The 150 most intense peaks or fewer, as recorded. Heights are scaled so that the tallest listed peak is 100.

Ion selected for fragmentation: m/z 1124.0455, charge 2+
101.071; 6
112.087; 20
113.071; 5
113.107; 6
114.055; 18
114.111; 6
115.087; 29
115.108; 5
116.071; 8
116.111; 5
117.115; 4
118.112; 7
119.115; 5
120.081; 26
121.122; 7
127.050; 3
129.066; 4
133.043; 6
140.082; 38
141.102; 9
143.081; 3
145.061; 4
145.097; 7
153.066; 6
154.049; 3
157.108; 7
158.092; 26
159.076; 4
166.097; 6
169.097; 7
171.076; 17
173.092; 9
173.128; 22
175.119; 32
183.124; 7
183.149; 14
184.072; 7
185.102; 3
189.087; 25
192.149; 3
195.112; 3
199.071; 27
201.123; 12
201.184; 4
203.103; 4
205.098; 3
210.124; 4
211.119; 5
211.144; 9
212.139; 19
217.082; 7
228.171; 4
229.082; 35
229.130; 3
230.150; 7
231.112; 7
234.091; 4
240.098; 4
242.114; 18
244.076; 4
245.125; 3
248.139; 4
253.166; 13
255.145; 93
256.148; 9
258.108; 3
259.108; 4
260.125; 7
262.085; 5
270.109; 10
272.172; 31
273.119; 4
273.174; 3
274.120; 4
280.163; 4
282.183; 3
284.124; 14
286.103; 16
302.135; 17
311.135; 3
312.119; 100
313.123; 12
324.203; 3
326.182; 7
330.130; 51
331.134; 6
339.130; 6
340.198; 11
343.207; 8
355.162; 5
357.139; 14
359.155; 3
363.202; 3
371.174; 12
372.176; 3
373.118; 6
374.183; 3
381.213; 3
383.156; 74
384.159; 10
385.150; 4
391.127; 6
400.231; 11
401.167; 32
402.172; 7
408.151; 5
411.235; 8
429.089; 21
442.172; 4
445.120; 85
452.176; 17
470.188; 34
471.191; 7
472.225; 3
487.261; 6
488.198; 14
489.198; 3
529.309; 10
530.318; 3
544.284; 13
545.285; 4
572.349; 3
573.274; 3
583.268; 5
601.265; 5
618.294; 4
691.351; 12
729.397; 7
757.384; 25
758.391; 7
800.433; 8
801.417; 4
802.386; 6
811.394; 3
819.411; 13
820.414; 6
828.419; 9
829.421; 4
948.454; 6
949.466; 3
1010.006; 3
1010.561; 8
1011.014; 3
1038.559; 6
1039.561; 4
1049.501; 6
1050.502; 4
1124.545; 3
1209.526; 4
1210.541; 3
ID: (ac)-ADTASLRAPLC(cam)TEQFGSGAPR
Probability correct: 0.99
PTMs: acetylation on the N-terminus and carbamidomethylation on C11
Elemental formula: C94H151N29O33S
Theoretical neutral mass: 2246.0750 Da
Precursor mass error: +0.7 ppm
Bonds covered: 17 of 20
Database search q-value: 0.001
Precursor neutral mass: 2246.076 Da
Order not fixed by the main ion series: A1-D2, L6-R7, P9-L10
Interpreted peaks:
- y1, 175.119
- y2, 272.172
- y3, 343.207
- y4, 400.231
- y5, 487.261
- y6, 544.284
- y7, 691.351
- y8, 819.411
- y9, 948.454
- y10, 1049.501
- y11, 1209.526
- y19 2+, 1010.006
- b2, 229.082
- b3, 330.130
- b4, 401.167
- b5, 488.198
- b7, 757.384
- b8, 828.419
- b10, 1038.559
- y1-H2O, 157.108
- y1-NH3, 158.092
- y2-NH3, 255.145
- y3-NH3, 326.182
- y8-NH3, 802.386
- b3-H2O, 312.119
- b4-H2O, 383.156
- b5-H2O, 470.188
- b6-H2O, 583.268
- b8-NH3, 811.394
- a3, 302.135
- a7, 729.397
- a8, 800.433
- a10, 1010.561
- int. GS-H2O, 127.050
- int. GA, 129.066
- int. AP-CO, 141.102
- int. GS, 145.061
- int. TA-CO, 145.097
- int. AS, 159.076
- int. AP, 169.097
- int. TA, 173.092
- int. SL-CO, 173.128
- int. PL-CO, 183.149
- int. DT-CO, 189.087
- int. DT-H2O, 199.071
- int. SL, 201.123
- int. FG, 205.098
- int. PL, 211.144
- int. DT, 217.082
- int. C(cam)T-CO, 234.091
- int. EQ-H2O, 240.098
- int. TAS-H2O, 242.114
- int. C(cam)T-H2O, 244.076
- int. EQ, 258.108
- int. TAS, 260.125
- int. C(cam)T, 262.085
- int. GSGA, 273.119
- int. LC(cam), 274.120
- int. APL, 282.183
- int. TEQ, 359.155
- int. PLC(cam), 371.174
- int. C(cam)TE-H2O, 373.118
- int. C(cam)TE, 391.127
- int. PLC(cam)T, 472.225
- int. PLC(cam)TE, 601.265
- immonium Q, 101.071
- immonium R-NH3, 112.087
- immonium C(cam), 133.043
- tag reporter, 113.107
- tag reporter, 114.111
- tag reporter, 115.108
- tag reporter, 116.111
- tag reporter, 117.115
- tag reporter, 118.112
- tag reporter, 119.115
- tag reporter, 121.122
- y2-NH3 iso1, 256.148
- y2 iso1, 273.174
- b3-H2O iso1, 313.123
- b3 iso1, 331.134
- int. PLC(cam) iso1, 372.176
- b4-H2O iso1, 384.159
- b4 iso1, 402.172
- b5-H2O iso1, 471.191
- b5 iso1, 489.198
- y6 iso1, 545.285
- b7 iso1, 758.391
- y8 iso1, 820.414
- b8 iso1, 829.421
- y9 iso1, 949.466
- b10 iso1, 1039.561
- y10 iso1, 1050.502
- y11 iso1, 1210.541

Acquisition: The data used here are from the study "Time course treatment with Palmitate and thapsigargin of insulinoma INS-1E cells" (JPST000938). The biological source of the sample is Rattus rattus. Recorded for this sample: material: INS-1E insulinoma cells; strain: INS-1E. Proteins were cut into peptides with trypsin. For these measurements the instrument was LTQ Orbitrap Velos and fragmentation was done by HCD.